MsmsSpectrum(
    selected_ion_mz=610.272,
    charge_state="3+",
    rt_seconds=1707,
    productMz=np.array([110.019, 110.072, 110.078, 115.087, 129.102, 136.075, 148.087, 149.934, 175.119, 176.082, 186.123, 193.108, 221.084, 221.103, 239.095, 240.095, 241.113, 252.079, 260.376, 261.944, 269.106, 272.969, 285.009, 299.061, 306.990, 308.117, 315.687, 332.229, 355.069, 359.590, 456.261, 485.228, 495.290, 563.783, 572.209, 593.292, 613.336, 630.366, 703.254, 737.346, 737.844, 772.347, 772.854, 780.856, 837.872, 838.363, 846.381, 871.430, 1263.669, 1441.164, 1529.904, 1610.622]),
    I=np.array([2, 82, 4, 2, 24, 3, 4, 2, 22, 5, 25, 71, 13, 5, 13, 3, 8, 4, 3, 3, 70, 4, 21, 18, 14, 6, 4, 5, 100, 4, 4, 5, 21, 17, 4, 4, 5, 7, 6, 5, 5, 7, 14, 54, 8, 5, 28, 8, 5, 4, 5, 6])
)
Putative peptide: HMSSMEHTEEGLRER (90%)
Modifications: none; Calculated monoisotopic mass: 1827.7992 Da; Matched intensity: 43%; Protein: BCAS3 microtubule associated cell migration factor (BCAS3, Q9H6U6); Protein positions: 847-861; Protein's organism: Homo sapiens; Measured neutral mass: 1827.794 Da; Stretches of unproven order: S4-E6, H7-E10, G11-E14
Marked peaks: 110.07 = H immonium | 175.12 = y1+ | 241.11 = a2+ | 269.11 = b2+ | 315.69 = y5++ | 563.78 = y9++ | 613.34 = y5-NH3+ | 630.37 = y5+ | 703.25 = b6+ | 737.35 = y12++ | 737.84 = y12++ 13C | 772.35 = y13-NH3++ | 780.86 = y13++ | 846.38 = y14++ | 871.43 = y7-NH3+

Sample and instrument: The sample comes from Homo sapiens. Peptides were generated by digestion with trypsin. Peptides were fragmented with HCD.